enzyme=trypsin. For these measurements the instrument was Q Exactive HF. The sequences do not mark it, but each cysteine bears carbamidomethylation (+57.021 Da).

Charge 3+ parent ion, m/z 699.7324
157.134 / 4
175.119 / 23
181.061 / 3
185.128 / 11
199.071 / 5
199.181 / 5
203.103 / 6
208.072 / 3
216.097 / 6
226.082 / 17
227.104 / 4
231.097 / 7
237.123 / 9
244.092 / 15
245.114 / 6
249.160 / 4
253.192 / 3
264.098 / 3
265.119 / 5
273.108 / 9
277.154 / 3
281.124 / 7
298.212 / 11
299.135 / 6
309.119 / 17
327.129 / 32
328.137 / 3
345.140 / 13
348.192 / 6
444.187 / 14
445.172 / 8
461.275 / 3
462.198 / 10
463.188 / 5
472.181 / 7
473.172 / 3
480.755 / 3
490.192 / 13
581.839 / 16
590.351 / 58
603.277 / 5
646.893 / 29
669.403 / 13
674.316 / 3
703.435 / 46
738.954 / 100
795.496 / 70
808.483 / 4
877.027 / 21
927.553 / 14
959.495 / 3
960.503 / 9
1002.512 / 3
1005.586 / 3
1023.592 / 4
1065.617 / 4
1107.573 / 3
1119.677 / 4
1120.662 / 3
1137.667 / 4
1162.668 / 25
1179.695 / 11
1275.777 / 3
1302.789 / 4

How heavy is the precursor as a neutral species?
Taking the proton mass 1.00728 off the m/z and then multiplying by 3 gives 2096.175 Da.

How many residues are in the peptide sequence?
Length: 19 residues.

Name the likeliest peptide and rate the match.
ENTYLALIPGTVRPGNILR
Certainty: 99%

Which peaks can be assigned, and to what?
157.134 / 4 internal LA-CO
175.119 / 23 y1
181.061 / 3 unknown
185.128 / 11 internal LA
199.071 / 5 unknown
199.181 / 5 unknown
203.103 / 6 unknown
208.072 / 3 unknown
216.097 / 6 a2
226.082 / 17 b2-H2O
227.104 / 4 unknown
231.097 / 7 unknown
237.123 / 9 internal TY-CO
244.092 / 15 b2
245.114 / 6 unknown
249.160 / 4 internal YL-CO
253.192 / 3 unknown
264.098 / 3 unknown
265.119 / 5 internal TY
273.108 / 9 unknown
277.154 / 3 internal YL
281.124 / 7 unknown
298.212 / 11 internal LAL
299.135 / 6 unknown
309.119 / 17 unknown
327.129 / 32 b3-H2O
328.137 / 3 unknown
345.140 / 13 b3
348.192 / 6 internal YLA
444.187 / 14 unknown
445.172 / 8 unknown
461.275 / 3 internal YLAL
462.198 / 10 unknown
463.188 / 5 unknown
472.181 / 7 unknown
473.172 / 3 unknown
480.755 / 3 unknown
490.192 / 13 b4-H2O
581.839 / 16 y11-NH3²⁺
590.351 / 58 y11²⁺
603.277 / 5 b5-H2O
646.893 / 29 y12²⁺
669.403 / 13 y6
674.316 / 3 b6-H2O
703.435 / 46 y13²⁺
738.954 / 100 y14²⁺
795.496 / 70 y15²⁺
808.483 / 4 y7-NH3
877.027 / 21 y16²⁺
927.553 / 14 y17²⁺
959.495 / 3 unknown
960.503 / 9 unknown
1002.512 / 3 unknown
1005.586 / 3 unknown
1023.592 / 4 unknown
1065.617 / 4 y10-NH3
1107.573 / 3 unknown
1119.677 / 4 unknown
1120.662 / 3 unknown
1137.667 / 4 unknown
1162.668 / 25 y11-NH3
1179.695 / 11 y11
1275.777 / 3 unknown
1302.789 / 4 unknown

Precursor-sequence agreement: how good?
That is an error of +0.5 ppm, since the calculated m/z is 699.7320.

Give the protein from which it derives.
Uncharacterized protein (DPMN_108715, A0A9D4K9F4), residues 19 to 37.